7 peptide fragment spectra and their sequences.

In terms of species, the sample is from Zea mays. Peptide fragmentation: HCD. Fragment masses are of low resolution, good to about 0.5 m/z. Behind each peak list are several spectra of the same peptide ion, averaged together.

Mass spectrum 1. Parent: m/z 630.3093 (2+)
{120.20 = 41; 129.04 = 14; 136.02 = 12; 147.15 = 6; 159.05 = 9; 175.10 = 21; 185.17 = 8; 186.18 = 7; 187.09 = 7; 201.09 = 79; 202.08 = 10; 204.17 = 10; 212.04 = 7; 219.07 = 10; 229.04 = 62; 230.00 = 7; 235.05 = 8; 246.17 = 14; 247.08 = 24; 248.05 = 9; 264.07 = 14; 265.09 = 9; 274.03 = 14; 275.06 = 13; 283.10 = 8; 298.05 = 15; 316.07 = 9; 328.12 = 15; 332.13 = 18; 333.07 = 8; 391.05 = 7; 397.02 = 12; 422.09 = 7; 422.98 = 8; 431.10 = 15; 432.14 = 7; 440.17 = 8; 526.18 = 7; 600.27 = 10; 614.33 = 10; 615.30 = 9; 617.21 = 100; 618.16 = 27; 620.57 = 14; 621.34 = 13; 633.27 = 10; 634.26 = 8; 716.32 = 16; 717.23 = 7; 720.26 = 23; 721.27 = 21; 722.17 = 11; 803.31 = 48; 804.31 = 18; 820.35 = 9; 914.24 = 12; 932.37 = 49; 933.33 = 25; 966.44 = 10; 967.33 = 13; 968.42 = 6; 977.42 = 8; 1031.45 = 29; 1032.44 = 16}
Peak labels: {"175.10": "y1", "391.05": "y3", "617.21": "y5", "716.32": "y6", "803.31": "y7", "932.37": "y8", "1031.45": "y9", "229.04": "b2", "328.12": "b3", "212.04": "b2-NH3", "526.18": "b5-H2O", "201.09": "a2", "618.16": "y5 M+1", "717.23": "y6 M+1", "804.31": "y7 M+1", "933.33": "y8 M+1", "1032.44": "y9 M+1"}
First choice: DIVESVPETDR
Probability: 0.99
Modified residues: none
Order not fixed by the main ion series: D1-I2, P7-E8, T9-D10

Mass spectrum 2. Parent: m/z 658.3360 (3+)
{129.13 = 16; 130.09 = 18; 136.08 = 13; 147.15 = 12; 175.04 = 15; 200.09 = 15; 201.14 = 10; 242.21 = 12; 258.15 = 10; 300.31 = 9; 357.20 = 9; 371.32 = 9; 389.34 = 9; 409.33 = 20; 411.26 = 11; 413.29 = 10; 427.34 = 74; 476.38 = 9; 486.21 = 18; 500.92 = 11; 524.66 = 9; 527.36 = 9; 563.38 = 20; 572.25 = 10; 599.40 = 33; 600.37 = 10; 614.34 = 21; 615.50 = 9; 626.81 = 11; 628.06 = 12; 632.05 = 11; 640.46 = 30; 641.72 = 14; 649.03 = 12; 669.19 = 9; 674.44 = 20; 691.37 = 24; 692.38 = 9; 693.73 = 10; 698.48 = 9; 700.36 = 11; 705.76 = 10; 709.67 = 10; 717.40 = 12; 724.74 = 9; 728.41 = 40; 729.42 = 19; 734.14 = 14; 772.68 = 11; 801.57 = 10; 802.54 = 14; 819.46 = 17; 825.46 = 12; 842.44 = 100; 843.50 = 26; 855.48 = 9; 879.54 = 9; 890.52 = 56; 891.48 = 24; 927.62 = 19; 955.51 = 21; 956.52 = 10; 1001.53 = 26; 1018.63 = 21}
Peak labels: {"147.15": "y1", "389.34": "y3", "476.38": "y4", "563.38": "y5", "691.37": "y6", "819.46": "y7", "890.52": "y8", "1018.63": "y9", "357.20": "b3", "486.21": "b4", "599.40": "b5", "300.31": "b5^2+", "728.41": "b6", "842.44": "b7", "955.51": "b8", "129.13": "y1-H2O", "130.09": "y1-NH3", "258.15": "y2-H2O", "371.32": "y3-H2O", "825.46": "b7-NH3", "700.36": "a6", "600.37": "b5 M+1", "692.38": "y6 M+1", "729.42": "b6 M+1", "843.50": "b7 M+1", "891.48": "y8 M+1", "956.52": "b8 M+1"}
First choice: AREELENLQAQQSSLEK
Probability: 0.99
Modified residues: none
Order not fixed by the main ion series: A1-E3, L15-E16

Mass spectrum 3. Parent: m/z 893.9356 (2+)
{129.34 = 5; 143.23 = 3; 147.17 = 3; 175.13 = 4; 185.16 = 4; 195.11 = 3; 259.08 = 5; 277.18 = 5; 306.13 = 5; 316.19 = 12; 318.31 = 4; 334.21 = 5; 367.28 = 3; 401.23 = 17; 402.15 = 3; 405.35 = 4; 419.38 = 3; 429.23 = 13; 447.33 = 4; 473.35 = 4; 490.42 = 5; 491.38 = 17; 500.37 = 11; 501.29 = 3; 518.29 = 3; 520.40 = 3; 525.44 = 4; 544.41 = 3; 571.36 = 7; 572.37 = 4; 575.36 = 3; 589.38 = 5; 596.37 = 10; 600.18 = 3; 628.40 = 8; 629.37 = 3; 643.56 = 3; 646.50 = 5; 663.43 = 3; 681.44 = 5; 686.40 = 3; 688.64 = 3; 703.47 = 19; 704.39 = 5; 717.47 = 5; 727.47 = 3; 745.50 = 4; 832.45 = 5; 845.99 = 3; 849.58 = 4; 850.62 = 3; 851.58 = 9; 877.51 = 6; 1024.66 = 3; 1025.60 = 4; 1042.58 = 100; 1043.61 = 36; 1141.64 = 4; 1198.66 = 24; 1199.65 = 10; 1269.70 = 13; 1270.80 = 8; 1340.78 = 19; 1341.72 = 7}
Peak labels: {"175.13": "y1", "491.38": "y4", "703.47": "y6", "832.45": "y7", "1042.58": "y9", "1141.64": "y10", "1198.66": "y11", "1269.70": "y12", "1340.78": "y13", "277.18": "b2", "334.21": "b3", "447.33": "b4", "518.29": "b5", "646.50": "b7", "745.50": "b8", "686.40": "y6-NH3", "1024.66": "y9-H2O", "1025.60": "y9-NH3", "316.19": "b3-H2O", "429.23": "b4-H2O", "500.37": "b5-H2O", "628.40": "b7-H2O", "306.13": "a3", "419.38": "a4", "490.42": "a5", "717.47": "a8", "704.39": "y6 M+1", "1043.61": "y9 M+1", "1199.65": "y11 M+1", "1270.80": "y12 M+1", "1341.72": "y13 M+1"}
First choice: EM[+15.9949]GIAAGVPIEPDSQTR
Probability: 0.99
Modified residues: oxidation on M2
Order not fixed by the main ion series: E1-M2, P9-I10, P12-D13, S14-T16

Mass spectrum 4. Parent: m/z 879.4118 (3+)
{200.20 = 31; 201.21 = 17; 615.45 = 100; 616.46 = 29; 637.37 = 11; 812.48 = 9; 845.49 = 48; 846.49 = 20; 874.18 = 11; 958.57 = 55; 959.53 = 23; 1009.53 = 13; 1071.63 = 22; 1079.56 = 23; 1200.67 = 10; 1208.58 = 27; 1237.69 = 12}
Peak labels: {"615.45": "y5", "845.49": "y7", "958.57": "y8", "1071.63": "y9", "1200.67": "y10", "200.20": "b2", "1208.58": "b12", "616.46": "y5 M+1", "846.49": "y7 M+1", "959.53": "y8 M+1"}
First choice: AQSAPASHDEVDLDELLDDPELEK
Probability: 0.90
Modified residues: none
Order not fixed by the main ion series: A1-Q2, S3-D12, L13-D14, P20-K24

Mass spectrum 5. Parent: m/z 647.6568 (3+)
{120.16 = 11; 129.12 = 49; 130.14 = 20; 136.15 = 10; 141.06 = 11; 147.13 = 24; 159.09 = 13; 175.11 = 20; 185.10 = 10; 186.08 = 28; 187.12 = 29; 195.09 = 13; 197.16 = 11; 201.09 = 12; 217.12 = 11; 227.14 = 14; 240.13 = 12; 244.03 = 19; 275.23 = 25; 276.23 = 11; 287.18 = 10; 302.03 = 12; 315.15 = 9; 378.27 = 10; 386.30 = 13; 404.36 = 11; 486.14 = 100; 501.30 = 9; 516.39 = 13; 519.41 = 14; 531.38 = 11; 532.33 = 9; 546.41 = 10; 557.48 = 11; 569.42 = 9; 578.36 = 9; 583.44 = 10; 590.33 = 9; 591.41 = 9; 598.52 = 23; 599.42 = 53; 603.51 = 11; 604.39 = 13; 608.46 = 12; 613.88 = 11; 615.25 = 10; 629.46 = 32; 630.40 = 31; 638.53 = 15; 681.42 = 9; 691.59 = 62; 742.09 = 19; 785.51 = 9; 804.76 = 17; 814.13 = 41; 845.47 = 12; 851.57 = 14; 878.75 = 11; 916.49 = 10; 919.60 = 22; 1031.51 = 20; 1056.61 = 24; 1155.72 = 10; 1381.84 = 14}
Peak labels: {"147.13": "y1", "275.23": "y2", "404.36": "y3", "519.41": "y4", "919.60": "y8", "1056.61": "y9", "1155.72": "y10", "578.36": "y10^2+", "1381.84": "y12", "691.59": "y12^2+", "742.09": "y13^2+", "785.51": "y14^2+", "814.13": "y15^2+", "878.75": "y16^2+", "129.12": "b2", "186.08": "b3", "315.15": "b4", "501.30": "y4-H2O", "546.41": "b12-H2O^2+", "287.18": "a4", "386.30": "y3-H2O or y10^3+"}
First choice: AGGEGSTPEVHSTIVDEKK
Probability: 0.99
Modified residues: none
Order not fixed by the main ion series: A1-G2, P8-E9, S12-V15

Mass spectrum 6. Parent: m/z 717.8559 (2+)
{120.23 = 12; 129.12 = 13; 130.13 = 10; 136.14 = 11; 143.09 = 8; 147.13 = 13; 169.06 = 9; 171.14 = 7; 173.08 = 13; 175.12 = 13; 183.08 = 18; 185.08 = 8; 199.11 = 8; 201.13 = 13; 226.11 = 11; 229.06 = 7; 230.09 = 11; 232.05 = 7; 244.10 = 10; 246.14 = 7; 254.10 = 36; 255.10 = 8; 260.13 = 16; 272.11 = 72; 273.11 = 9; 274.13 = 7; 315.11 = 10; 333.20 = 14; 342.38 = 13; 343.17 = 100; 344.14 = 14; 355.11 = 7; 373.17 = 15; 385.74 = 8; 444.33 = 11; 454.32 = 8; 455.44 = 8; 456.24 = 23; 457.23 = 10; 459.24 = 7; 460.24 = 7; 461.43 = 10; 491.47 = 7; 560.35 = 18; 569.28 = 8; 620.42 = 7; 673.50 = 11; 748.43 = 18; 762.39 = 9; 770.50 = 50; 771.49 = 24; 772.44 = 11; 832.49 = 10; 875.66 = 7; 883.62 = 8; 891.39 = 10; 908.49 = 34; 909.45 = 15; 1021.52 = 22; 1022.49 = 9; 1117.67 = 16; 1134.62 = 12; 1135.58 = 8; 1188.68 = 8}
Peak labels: {"147.13": "y1", "333.20": "y2", "461.43": "y3", "748.43": "y6", "908.49": "y7", "1021.52": "y8", "1134.62": "y9", "230.09": "b3", "129.12": "y1-H2O", "444.33": "y3-NH3", "891.39": "y7-NH3", "1117.67": "y9-NH3", "1188.68": "y10-NH3", "673.50": "y12-H2O^2+ or y5-H2O", "909.45": "y7 M+1", "1022.49": "y8 M+1", "1135.58": "y9 M+1"}
First choice: ASAALIC[+57.0215]GTEQWK
Probability: 0.99
Modified residues: carbamidomethylation on C7
Organism: Zea mays
Order not fixed by the main ion series: A1-A3, G8-E10

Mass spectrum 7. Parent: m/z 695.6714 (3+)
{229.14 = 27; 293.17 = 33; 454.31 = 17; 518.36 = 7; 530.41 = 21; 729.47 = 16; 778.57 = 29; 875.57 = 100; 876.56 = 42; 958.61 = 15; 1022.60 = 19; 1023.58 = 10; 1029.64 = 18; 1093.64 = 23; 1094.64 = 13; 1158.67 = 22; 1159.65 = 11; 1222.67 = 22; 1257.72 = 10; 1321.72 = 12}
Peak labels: {"530.41": "y4", "875.57": "y7", "1022.60": "y8", "1093.64": "y9", "1222.67": "y10", "1321.72": "y11", "229.14": "b2", "454.31": "b5-H2O", "778.57": "y6 or b14^2+", "876.56": "y7 M+1", "1023.58": "y8 M+1", "1094.64": "y9 M+1"}
First choice: EVTAAYEVEAM[+15.9949]PTFHFVK
Probability: 0.90
Modified residues: oxidation on M11
Order not fixed by the main ion series: E1-V2, T3-E7, P12-F14, H15-K18